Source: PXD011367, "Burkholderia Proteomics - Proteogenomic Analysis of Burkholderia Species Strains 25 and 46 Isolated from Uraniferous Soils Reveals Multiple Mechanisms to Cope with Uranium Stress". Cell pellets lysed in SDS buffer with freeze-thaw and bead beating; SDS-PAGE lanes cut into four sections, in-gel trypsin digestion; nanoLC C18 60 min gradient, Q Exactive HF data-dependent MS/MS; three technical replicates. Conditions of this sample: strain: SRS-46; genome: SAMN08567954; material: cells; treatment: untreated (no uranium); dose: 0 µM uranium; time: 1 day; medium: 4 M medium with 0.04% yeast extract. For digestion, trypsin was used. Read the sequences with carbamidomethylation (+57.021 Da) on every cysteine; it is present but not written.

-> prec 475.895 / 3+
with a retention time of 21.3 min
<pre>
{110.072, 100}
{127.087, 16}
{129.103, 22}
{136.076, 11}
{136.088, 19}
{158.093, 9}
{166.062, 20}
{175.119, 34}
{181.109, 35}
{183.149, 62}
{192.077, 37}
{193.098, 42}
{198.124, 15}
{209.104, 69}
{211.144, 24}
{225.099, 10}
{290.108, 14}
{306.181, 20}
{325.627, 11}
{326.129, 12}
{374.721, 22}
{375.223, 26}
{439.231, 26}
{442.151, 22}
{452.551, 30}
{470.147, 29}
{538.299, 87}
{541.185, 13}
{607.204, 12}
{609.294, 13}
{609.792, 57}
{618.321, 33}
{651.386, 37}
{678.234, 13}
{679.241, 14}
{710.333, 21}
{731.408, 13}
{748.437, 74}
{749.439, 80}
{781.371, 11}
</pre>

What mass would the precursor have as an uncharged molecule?
(m/z − 1.00728) × 3 = 1424.663 Da.

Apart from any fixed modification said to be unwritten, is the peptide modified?
None.

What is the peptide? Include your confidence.
  AHGCDHPIVYTR: 99%

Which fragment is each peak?
mz,ion
110.072,H immonium
136.076,Y immonium
158.093,y1-NH3
175.119,y1
181.109,a2
183.149,internal PI-CO
209.104,b2
211.144,internal PI
374.721,y6 2+
439.231,y3
470.147,internal HGCD
538.299,y4
541.185,b5
609.294,y10 2+
651.386,y5
731.408,y6-NH3
748.437,y6

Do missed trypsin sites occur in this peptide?
There are none.

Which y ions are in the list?
y1, y3, y4, y5, y6 and y10.

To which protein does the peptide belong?
Quinone oxidoreductase (DPR02_31665, A0AAQ0FB27, Burkholderia cepacia), residues 182 to 193 (shared; other genes: 13).